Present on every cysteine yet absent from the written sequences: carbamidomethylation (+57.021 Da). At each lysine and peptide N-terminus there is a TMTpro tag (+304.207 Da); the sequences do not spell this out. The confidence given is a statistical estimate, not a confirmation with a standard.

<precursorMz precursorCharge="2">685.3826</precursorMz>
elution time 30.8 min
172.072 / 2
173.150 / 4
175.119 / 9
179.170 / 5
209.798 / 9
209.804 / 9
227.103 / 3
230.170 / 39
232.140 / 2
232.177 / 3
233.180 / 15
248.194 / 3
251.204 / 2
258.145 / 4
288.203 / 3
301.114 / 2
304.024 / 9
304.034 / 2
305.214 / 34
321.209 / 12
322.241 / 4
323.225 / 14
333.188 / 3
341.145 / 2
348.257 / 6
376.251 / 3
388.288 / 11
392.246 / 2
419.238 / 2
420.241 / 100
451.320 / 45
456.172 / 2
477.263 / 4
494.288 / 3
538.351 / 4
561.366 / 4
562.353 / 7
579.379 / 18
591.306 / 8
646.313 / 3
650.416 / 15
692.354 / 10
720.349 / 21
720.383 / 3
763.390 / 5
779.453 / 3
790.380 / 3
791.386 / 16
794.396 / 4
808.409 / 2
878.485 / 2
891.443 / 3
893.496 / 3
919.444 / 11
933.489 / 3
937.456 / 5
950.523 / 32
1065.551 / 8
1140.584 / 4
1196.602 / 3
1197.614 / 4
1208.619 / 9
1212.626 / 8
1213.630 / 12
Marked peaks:
451.32	y1
579.38	y2
650.42	y3
779.45	y4
893.50	y5
950.52	y6
420.24	b1
477.26	b2
591.31	b3
720.35	b4
791.39	b5
919.44	b6
561.37	y2-H2O
562.35	y2-NH3
933.49	y6-NH3
392.25	a1
692.35	a4
763.39	a5
891.44	a6
172.07	int(GN)
301.11	int(GNE)
305.21	tag ion
Potential peptides:
#1 N(+0.98)GNEAQK: 99%
PTMs: deamidation on N1
Chemical formula: C45[13C]14H98N12[15N]4O20
Monoisotopic mass: 1368.7494 Da
Explained intensity: 57%
Cleavages seen: 6 of 6
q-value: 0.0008
Protein: Isovaleryl-CoA dehydrogenase, mitochondrial (Ivd, P12007)
Residues: 141-147
Protein's organism: Rattus norvegicus
Neutral mass: 1368.751 Da
Stretches of unproven order: none

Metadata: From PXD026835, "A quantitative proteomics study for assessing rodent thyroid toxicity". The sample was sourced from Rattus norvegicus. The protein sample was treated with trypsin for digestion. Data were collected with HCD fragmentation on Q Exactive HF.